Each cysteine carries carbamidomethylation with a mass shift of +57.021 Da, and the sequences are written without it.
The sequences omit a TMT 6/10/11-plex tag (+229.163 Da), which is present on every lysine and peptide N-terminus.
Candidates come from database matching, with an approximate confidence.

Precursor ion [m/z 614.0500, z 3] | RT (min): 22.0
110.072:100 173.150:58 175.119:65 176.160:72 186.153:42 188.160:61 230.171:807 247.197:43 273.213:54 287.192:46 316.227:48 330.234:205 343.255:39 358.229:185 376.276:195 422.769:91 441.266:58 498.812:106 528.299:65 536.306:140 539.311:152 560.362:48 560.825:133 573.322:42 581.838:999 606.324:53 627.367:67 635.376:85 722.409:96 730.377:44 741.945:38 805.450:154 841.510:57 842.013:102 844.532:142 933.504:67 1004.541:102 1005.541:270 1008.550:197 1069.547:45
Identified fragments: 376.28 is y1; 316.23 is y3++; 498.81 is y6++; 627.37 is y9++; 844.53 is b4; 422.77 is b4++; 110.07 is imm. H; 230.17 is whole tag
Top candidate: KAADVHEVRK (90%)
Modified residues: only the fixed ones
Elemental formula: C73[13C]12H145N20[15N]3O21
Theoretical neutral mass: 1839.1299 Da
Error: -0.9 ppm
Intensity explained: 29%
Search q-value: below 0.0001
Source protein: Pyruvate kinase PKM (Pkm, P52480)
Protein's organism: Mus musculus
Measured neutral mass: 1839.128 Da

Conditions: Source organism: Mus musculus. Enzyme: trypsin. What were the spectra measured on? Q Exactive HF.